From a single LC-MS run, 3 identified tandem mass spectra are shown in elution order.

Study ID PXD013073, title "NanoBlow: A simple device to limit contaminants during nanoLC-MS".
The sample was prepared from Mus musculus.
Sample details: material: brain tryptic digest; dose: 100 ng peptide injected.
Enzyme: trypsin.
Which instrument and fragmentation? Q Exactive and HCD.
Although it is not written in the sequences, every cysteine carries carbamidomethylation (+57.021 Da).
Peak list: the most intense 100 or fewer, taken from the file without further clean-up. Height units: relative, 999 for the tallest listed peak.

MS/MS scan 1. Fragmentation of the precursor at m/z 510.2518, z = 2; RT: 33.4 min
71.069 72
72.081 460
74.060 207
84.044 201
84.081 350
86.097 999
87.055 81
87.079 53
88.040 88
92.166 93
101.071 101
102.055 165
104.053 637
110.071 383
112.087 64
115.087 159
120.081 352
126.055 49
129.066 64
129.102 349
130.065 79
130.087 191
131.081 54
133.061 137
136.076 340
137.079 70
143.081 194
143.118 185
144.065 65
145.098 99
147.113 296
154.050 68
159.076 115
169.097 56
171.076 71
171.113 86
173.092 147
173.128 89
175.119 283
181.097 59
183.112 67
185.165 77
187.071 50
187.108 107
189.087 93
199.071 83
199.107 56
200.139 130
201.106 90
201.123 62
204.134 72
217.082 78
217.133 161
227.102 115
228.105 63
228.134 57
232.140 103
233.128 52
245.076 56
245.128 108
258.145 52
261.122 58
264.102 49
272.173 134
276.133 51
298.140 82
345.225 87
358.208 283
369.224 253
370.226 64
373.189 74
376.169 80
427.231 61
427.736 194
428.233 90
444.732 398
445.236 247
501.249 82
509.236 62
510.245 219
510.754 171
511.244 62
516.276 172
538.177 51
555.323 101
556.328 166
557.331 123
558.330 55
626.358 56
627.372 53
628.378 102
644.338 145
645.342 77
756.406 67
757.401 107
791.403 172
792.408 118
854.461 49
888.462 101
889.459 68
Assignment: MPFQASPGGK 99%
Chemical formula: C45H70N12O13S; Precursor error: -1.5 ppm; Backbone bonds with an ion: 7 of 9; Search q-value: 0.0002; Source protein: Methyl-CpG-binding protein 2 (Mecp2, Q9Z2D6); Measured neutral mass: 1018.489 Da
Labelled peaks:
* 104.05 = immonium M
* 444.73 = y9 2+
* 120.08 = immonium F
* 84.08 = immonium K-NH3
* 129.10 = y1-H2O
* 147.11 = y1
* 358.21 = y4
* 445.24 = y9 2+ 13C
* 84.04 = immonium Q-NH3
* 130.09 = y1-NH3
* 516.28 = y6
* 791.40 = y8
* 644.34 = y7
* 792.41 = y8 13C
* 187.11 = y2-NH3
* 101.07 = immonium Q
* 888.46 = y9
* 201.11 = a2
* 501.25 = prec-H2O 2+
* 376.17 = b3
* 645.34 = y7 13C
* 373.19 = internal-PFQ
* 204.13 = y2
* 889.46 = y9 13C
* 427.23 = y5-H2O

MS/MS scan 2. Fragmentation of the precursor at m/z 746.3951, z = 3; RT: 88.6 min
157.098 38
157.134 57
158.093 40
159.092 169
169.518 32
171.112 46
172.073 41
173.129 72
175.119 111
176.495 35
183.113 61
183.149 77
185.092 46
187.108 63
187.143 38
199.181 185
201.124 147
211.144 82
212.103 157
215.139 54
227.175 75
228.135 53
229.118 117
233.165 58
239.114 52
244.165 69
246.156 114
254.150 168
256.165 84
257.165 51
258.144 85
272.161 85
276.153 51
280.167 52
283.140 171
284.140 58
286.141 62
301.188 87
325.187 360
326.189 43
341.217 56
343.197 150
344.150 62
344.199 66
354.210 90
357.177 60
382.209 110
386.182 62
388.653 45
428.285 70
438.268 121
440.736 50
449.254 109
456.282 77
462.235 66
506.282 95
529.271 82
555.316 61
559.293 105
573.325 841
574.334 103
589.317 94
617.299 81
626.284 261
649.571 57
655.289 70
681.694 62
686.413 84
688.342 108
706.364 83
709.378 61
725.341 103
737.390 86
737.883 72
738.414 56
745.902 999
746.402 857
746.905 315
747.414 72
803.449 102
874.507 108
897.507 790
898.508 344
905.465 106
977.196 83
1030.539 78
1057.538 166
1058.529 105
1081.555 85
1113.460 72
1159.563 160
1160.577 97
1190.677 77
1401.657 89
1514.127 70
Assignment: AALSLPANVEDVCPNIPSLEK 99%
Chemical formula: C97H161N25O33S; Precursor error: +10.1 ppm; Backbone bonds with an ion: 10 of 20; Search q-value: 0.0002; Source protein: Ryanodine receptor 2 (Ryr2, E9Q401); Measured neutral mass: 2236.163 Da
Labelled peaks:
* 573.33 = y5
* 897.51 = y8
* 325.19 = b4-H2O
* 898.51 = y8 13C
* 283.14 = internal-PAN
* 254.15 = internal-ALS-H2O
* 1057.54 = y9
* 343.20 = b4
* 438.27 = b5-H2O
* 382.21 = internal-PANV
* 449.25 = y8 2+
* 258.14 = y2-H2O
* 1081.56 = b11
* 272.16 = internal-ALS
* 256.17 = b3
* 686.41 = y6
* 529.27 = y9 2+
* 456.28 = b5
* 428.29 = a5
* 344.20 = b4 13C
* 555.32 = y5-H2O
* 738.41 = b8
* 276.15 = y2
* 440.74 = y8-NH3 2+
* 326.19 = b4-H2O 13C

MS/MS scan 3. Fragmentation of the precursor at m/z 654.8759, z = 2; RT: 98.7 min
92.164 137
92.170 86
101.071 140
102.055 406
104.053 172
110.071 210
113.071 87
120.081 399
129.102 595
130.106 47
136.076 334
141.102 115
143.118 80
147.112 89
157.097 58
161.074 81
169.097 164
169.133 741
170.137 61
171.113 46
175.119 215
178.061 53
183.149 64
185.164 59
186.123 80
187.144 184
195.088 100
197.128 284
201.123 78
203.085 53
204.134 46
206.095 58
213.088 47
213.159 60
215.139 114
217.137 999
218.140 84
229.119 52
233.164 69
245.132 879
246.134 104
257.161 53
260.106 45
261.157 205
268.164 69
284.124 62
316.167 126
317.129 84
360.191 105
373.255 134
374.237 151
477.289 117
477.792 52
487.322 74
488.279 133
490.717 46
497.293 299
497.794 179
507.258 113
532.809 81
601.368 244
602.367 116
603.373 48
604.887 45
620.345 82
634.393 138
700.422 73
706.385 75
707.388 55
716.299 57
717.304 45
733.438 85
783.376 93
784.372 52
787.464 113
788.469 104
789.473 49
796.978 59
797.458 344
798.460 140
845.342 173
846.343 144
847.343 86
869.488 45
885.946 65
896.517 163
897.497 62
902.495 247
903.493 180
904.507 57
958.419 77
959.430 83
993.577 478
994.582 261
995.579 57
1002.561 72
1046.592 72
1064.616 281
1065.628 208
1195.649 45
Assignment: IMAPVYFILGGK 99%
Chemical formula: C64H101N13O14S; Precursor error: +4.6 ppm; Backbone bonds with an ion: 11 of 11; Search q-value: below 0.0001; Source protein: Acid ceramidase (Asah1, Q9WV54); Measured neutral mass: 1307.737 Da
Labelled peaks:
* 217.14 = a2
* 245.13 = b2
* 129.10 = y1-H2O
* 993.58 = y9
* 120.08 = immonium F
* 797.46 = y7
* 136.08 = immonium Y
* 497.29 = y9 2+
* 1064.62 = y10
* 994.58 = y9 13C
* 1065.63 = y10 13C
* 261.16 = y3
* 497.79 = y9 2+ 13C
* 104.05 = immonium M
* 896.52 = y8
* 374.24 = y4
* 798.46 = y7 13C
* 634.39 = y6
* 316.17 = b3
* 507.26 = internal-PVYF
* 360.19 = internal-PVY
* 246.13 = b2 13C
* 147.11 = y1
* 218.14 = a2 13C
* 620.35 = internal-PVYFI
* 532.81 = y10 2+
* 186.12 = y2-H2O
* 487.32 = y5
* 268.16 = internal-APV
* 995.58 = y9 13C2
* 130.11 = y1-H2O 13C
* 204.13 = y2
* 1195.65 = y11
Apparently also in the isolation window: GHYTEGAELVDSVLDVVR [z=3] - y1 175.12, b2 195.09, y3 373.26, y4 488.28, y5 601.37, b7 716.30, y7 787.46, b8 845.34, y8 902.50, b9 958.42